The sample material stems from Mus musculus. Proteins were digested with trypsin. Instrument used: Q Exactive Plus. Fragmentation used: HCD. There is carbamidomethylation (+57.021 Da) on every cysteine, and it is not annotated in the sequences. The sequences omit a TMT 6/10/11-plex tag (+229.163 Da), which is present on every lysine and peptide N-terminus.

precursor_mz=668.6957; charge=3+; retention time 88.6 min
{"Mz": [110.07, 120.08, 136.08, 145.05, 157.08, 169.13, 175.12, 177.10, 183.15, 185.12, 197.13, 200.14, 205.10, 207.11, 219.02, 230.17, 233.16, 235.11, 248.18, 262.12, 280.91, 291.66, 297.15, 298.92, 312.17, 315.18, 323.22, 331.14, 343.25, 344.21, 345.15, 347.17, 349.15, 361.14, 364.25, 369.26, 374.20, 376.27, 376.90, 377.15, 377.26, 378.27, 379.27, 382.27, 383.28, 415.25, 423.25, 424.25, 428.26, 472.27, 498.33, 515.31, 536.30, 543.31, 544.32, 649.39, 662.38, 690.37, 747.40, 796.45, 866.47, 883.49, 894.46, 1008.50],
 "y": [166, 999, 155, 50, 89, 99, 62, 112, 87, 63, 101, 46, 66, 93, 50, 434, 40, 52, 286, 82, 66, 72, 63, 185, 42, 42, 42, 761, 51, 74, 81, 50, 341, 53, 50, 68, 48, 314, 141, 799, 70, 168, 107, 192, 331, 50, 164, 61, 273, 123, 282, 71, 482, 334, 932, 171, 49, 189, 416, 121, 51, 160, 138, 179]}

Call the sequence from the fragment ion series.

Given a precursor m/z of 668.6957 and a charge of 3+, the neutral mass equals 2003.065 Da.

The y ladder begins at 19.018 (water plus a proton) and is read from the C-terminus:
y1 376.27: +357.25 = K(+229.16)
y2 536.30: +160.03 = C(+57.02)
y3 649.39: +113.09 = L/I
y4 796.45: +147.06 = F
y5 883.49: +87.04 = S
From the last y ion to the whole peptide (MH+): 1120.58 = a gap, left open

b series, N-terminal end first, starting from the mass of a proton (1.007):
b1 344.21: +343.20 = N with the terminal +229.16
b2 415.25: +71.04 = A
b3 472.27: +57.02 = G
b4 543.31: +71.04 = A
b5 690.37: +147.06 = F
b6 747.40: +57.03 = G
b7 894.46: +147.06 = F
b8 1008.50: +114.04 = N

The complement of y 883.49 lies 113.09 from b 1008.50: L/I

Peptide match NAGAFGFNISFLCK; calc. mass 2003.070 Da. These steps cannot tell L from I.

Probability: 0.99
Peak labels: 120.08 [immonium F], 230.17 [cleaved tag], 344.21 [b1], 376.27 [y1], 415.25 [b2], 472.27 [b3], 515.31 [a4], 536.30 [y2], 543.31 [b4], 649.39 [y3], 662.38 [a5], 690.37 [b5], 747.40 [b6], 796.45 [y4], 866.47 [y5-NH3], 883.49 [y5], 894.46 [b7], 1008.50 [b8]